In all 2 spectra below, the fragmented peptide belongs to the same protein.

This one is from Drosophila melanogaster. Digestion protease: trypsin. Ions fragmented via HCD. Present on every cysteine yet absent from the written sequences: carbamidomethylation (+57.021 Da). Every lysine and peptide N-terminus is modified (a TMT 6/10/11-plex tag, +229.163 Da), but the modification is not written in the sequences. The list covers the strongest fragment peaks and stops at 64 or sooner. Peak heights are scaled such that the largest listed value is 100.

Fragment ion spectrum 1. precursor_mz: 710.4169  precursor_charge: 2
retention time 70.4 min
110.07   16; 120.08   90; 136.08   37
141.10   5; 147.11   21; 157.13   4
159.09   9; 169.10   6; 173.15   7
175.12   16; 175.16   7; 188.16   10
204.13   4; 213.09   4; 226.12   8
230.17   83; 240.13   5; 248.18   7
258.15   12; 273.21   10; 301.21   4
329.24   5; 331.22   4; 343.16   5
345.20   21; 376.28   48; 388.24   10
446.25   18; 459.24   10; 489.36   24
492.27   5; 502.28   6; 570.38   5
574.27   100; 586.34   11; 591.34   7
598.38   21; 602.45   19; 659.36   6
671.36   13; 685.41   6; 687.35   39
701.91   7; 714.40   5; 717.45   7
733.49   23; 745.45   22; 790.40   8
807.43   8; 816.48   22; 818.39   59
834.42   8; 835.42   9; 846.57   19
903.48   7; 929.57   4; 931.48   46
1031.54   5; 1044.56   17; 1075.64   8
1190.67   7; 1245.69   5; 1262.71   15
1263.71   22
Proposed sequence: DNDIMLIK
Certainty: near certain, 99%
Fragment assignments:
110.07   16 (n/a); 120.08   90 (n/a); 136.08   37 (n/a)
141.10   5 (n/a); 147.11   21 (n/a); 157.13   4 (n/a)
159.09   9 (n/a); 169.10   6 (n/a); 173.15   7 (n/a)
175.12   16 (n/a); 175.16   7 (n/a); 188.16   10 (n/a)
204.13   4 (n/a); 213.09   4 (n/a); 226.12   8 (n/a)
230.17   83 (cleaved tag); 240.13   5 (n/a); 248.18   7 (n/a)
258.15   12 (n/a); 273.21   10 (n/a); 301.21   4 (n/a)
329.24   5 (n/a); 331.22   4 (n/a); 343.16   5 (int. NDI)
345.20   21 (b1); 376.28   48 (y1); 388.24   10 (n/a)
446.25   18 (n/a); 459.24   10 (b2); 489.36   24 (y2)
492.27   5 (n/a); 502.28   6 (n/a); 570.38   5 (n/a)
574.27   100 (b3); 586.34   11 (n/a); 591.34   7 (n/a)
598.38   21 (n/a); 602.45   19 (y3); 659.36   6 (a4)
671.36   13 (n/a); 685.41   6 (n/a); 687.35   39 (b4)
701.91   7 (prec-17(2+)); 714.40   5 (n/a); 717.45   7 (n/a)
733.49   23 (y4); 745.45   22 (n/a); 790.40   8 (a5)
807.43   8 (n/a); 816.48   22 (n/a); 818.39   59 (b5)
834.42   8 (n/a); 835.42   9 (n/a); 846.57   19 (y5)
903.48   7 (a6); 929.57   4 (n/a); 931.48   46 (b6)
1031.54   5 (n/a); 1044.56   17 (b7); 1075.64   8 (y7)
1190.67   7 (n/a); 1245.69   5 (n/a); 1262.71   15 (n/a)
1263.71   22 (n/a)

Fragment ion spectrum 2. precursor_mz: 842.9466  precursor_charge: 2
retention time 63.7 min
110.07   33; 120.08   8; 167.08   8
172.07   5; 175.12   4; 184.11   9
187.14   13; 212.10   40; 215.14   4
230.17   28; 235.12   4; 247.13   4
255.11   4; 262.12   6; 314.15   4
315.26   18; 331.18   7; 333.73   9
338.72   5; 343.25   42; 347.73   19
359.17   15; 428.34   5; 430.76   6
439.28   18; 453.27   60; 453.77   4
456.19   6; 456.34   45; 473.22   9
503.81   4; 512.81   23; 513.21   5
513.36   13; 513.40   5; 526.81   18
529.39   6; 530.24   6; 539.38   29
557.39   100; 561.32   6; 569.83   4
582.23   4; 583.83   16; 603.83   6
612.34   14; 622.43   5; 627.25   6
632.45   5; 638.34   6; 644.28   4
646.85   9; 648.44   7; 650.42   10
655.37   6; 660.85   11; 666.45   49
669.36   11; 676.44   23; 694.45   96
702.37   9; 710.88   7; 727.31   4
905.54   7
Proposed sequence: IITHPNFNGNTLD
Certainty: near certain, 99%
Fragment assignments:
110.07   33 (imm H); 120.08   8 (imm F); 167.08   8 (n/a)
172.07   5 (int. NG); 175.12   4 (n/a); 184.11   9 (int. PN-28)
187.14   13 (int. IT-28); 212.10   40 (int. PN); 215.14   4 (int. IT)
230.17   28 (cleaved tag); 235.12   4 (int. HP); 247.13   4 (y2)
255.11   4 (n/a); 262.12   6 (int. NF); 314.15   4 (n/a)
315.26   18 (a1); 331.18   7 (n/a); 333.73   9 (n/a)
338.72   5 (n/a); 343.25   42 (b1); 347.73   19 (n/a)
359.17   15 (int. PNF); 428.34   5 (a2); 430.76   6 (n/a)
439.28   18 (n/a); 453.27   60 (b6(2+)); 453.77   4 (n/a)
456.19   6 (n/a); 456.34   45 (b2); 473.22   9 (int. PNFN)
503.81   4 (n/a); 512.81   23 (n/a); 513.21   5 (n/a)
513.36   13 (n/a); 513.40   5 (n/a); 526.81   18 (b7(2+))
529.39   6 (a3); 530.24   6 (int. PNFNG); 539.38   29 (b3-18)
557.39   100 (b3); 561.32   6 (n/a); 569.83   4 (n/a)
582.23   4 (n/a); 583.83   16 (b8(2+)); 603.83   6 (b9-17(2+))
612.34   14 (b9(2+)); 622.43   5 (n/a); 627.25   6 (n/a)
632.45   5 (n/a); 638.34   6 (n/a); 644.28   4 (int. PNFNGN)
646.85   9 (n/a); 648.44   7 (n/a); 650.42   10 (n/a)
655.37   6 (n/a); 660.85   11 (b10-17(2+)); 666.45   49 (a4)
669.36   11 (b10(2+)); 676.44   23 (b4-18); 694.45   96 (b4)
702.37   9 (n/a); 710.88   7 (b11-18(2+)); 727.31   4 (n/a)
905.54   7 (b6)

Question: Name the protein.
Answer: Trypsin (P00761, Sus scrofa).

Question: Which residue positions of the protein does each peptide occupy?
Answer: IITHPNFNGNTLD (78-90), DNDIMLIK (90-97).

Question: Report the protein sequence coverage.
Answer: Of the 231 residues in the protein, the peptides cover 20, or 9%.